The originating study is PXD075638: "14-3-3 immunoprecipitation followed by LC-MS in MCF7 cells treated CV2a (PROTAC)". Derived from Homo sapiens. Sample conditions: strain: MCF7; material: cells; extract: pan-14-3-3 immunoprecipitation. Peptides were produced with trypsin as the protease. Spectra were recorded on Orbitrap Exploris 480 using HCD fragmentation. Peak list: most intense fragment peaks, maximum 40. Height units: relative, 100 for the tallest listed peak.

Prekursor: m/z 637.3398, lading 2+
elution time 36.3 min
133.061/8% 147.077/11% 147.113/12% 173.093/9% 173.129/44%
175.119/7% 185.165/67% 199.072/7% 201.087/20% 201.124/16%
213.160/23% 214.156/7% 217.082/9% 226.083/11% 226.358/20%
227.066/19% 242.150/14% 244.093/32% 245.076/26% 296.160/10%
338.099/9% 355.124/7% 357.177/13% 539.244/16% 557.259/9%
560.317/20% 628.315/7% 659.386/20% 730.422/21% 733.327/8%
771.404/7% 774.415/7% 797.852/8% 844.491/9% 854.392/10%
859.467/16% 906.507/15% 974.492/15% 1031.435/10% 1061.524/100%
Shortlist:
#1 LVSDEAVTNGLR (near certain)
Mods: none | Chemical formula: C53H92N16O20 | Precursor mass error: -1.8 ppm | Share of listed intensity explained: 62% | Backbone bonds with an ion: 7 of 11 | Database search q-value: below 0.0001 | Source protein: Vang-like protein 1 (VANGL1, Q8TAA9) | Position in protein: 465-476 | Observed mass: 1272.665 Da | Order not fixed by the main ion series: L1-V2, T8-L11
Peak assignments:
- 173.093: internal EA-CO
- 173.129: internal VT-CO
- 175.119: y1
- 185.165: a2
- 201.087: internal EA
- 201.124: internal VT
- 213.160: b2
- 217.082: internal DE-CO
- 227.066: internal DE-H2O
- 245.076: internal DE
- 560.317: y5
- 659.386: y6
- 730.422: y7
- 859.467: y8
- 974.492: y9
- 1061.524: y10